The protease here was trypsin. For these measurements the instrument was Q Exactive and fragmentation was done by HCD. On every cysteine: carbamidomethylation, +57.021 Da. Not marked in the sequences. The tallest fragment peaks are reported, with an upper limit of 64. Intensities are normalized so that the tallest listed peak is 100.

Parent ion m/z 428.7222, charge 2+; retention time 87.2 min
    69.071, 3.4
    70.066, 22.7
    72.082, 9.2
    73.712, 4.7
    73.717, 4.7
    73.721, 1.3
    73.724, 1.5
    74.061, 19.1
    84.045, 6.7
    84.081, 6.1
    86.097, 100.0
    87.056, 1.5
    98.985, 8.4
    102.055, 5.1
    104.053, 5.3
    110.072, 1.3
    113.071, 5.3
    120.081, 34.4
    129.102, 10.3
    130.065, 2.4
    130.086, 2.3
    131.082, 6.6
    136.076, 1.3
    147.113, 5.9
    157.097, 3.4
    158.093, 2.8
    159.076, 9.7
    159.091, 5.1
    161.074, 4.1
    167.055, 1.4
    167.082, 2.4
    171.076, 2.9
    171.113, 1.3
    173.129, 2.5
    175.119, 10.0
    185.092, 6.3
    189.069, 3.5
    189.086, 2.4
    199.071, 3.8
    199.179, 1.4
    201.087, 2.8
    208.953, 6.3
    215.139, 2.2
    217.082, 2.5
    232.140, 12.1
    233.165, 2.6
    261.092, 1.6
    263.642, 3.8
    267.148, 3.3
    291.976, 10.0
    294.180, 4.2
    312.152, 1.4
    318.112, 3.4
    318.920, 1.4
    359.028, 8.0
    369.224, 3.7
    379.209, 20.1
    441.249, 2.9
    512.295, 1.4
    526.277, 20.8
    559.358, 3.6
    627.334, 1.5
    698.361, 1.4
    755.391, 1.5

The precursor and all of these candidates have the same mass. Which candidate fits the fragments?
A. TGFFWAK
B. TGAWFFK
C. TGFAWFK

Answer: B
b and y ions that find a matching peak: 4 for A, 7 for B and 5 for C.

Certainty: very strong
Assigned peaks:
120.081 F immonium
74.061 a1
129.102 y1-H2O
159.076 b2
131.082 a2
84.081 K-NH3 immonium
147.113 y1
159.091 W immonium
294.180 y2
441.249 y3
130.086 y1-NH3
755.391 y6
627.334 y4
698.361 y5